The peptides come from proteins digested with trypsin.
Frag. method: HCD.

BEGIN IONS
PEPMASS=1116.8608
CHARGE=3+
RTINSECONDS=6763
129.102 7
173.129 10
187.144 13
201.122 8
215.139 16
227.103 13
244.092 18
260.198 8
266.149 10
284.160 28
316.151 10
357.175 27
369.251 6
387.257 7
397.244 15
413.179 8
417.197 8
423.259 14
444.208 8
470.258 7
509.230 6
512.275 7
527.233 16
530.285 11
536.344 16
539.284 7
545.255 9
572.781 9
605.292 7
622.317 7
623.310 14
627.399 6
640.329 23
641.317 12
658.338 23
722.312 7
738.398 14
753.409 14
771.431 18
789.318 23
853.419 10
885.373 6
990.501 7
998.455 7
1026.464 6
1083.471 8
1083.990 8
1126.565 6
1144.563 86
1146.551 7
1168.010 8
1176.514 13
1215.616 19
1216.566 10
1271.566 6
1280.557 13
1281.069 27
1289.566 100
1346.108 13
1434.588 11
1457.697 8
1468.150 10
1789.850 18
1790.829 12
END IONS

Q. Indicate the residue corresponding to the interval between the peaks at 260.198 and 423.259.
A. The gap is 163.061, which matches tyrosine (Y), residue mass 163.063.

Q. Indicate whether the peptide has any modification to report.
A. None.

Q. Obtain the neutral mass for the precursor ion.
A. Result 3347.561 Da; calc: (m/z − 1.00728) × 3.

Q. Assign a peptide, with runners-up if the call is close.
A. ITSIDQLPEWNFDGSSTNQAPGHDSDIYLK
Est. probability: 0.99

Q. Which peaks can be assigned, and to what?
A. 260.198 = y2 | 423.259 = y3 | 536.344 = y4 | 738.398 = y6 | 853.419 = y7 | 990.501 = y8 | 1144.563 = y10 | 572.781 = y10++ | 1215.616 = y11 | 1457.697 = y13 | 1789.850 = y17 | 1026.464 = y19++ | 1083.471 = y20++ | 1176.514 = y21++ | 1289.566 = y23++ | 1346.108 = y24++ | 215.139 = b2 | 530.285 = b5 | 658.338 = b6 | 771.431 = b7 | 1790.829 = b16 | 129.102 = y1-H2O | 1126.565 = y10-H2O | 1168.010 = y21-NH3++ | 1280.557 = y23-H2O++ | 1281.069 = y23-NH3++ | 284.160 = b3-H2O | 397.244 = b4-H2O | 512.275 = b5-H2O | 640.329 = b6-H2O | 641.317 = b6-NH3 | 753.409 = b7-H2O | 187.144 = a2 | 173.129 = int SI-CO | 201.122 = int SI | 227.103 = int PE | 244.092 = int DQ | 316.151 = int SID | 357.175 = int IDQ | 413.179 = int PEW | 417.197 = int TSID | 444.208 = int SIDQ | 470.258 = int IDQL | 789.318 = int PEWNFD